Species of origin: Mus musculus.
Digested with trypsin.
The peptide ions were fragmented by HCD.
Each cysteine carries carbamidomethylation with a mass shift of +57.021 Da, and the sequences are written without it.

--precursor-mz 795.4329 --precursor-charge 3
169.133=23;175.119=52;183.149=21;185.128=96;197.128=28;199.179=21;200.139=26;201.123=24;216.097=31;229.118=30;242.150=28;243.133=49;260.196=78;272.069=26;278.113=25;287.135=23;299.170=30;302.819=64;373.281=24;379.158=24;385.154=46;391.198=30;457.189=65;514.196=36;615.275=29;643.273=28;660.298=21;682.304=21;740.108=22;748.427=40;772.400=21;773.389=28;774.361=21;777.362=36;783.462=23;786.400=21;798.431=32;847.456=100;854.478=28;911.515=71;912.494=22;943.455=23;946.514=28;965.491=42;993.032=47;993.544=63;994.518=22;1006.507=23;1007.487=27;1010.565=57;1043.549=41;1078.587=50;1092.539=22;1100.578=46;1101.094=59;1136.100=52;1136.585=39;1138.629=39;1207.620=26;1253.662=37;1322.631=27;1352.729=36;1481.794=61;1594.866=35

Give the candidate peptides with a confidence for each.
* IANTYNLIEVDKYVNNFILK, probability 0.99

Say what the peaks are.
[(260.20, "y_2"), (373.28, "y_3"), (748.43, "y_6"), (1010.57, "y_8"), (1481.79, "y_12"), (1594.87, "y_13"), (854.48, "y_14 2+"), (911.52, "y_15 2+"), (993.03, "y_16 2+"), (1043.55, "y_17 2+"), (1100.58, "y_18 2+"), (1136.10, "y_19 2+"), (185.13, "b_2"), (299.17, "b_3"), (1006.51, "b_17 2+"), (993.54, "y_8-NH3"), (660.30, "b_6-NH3"), (772.40, "b_7-H2O"), (773.39, "b_7-NH3"), (287.14, "internal-ANT"), (379.16, "internal-NTY"), (391.20, "internal-YNL")]

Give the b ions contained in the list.
b2, b3 and b17.

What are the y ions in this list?
y2, y3, y6, y8, y12, y13, y14, y15, y16, y17, y18 and y19.

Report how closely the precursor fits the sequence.
m/z calculated: 795.4335. Resulting error: -0.8 ppm.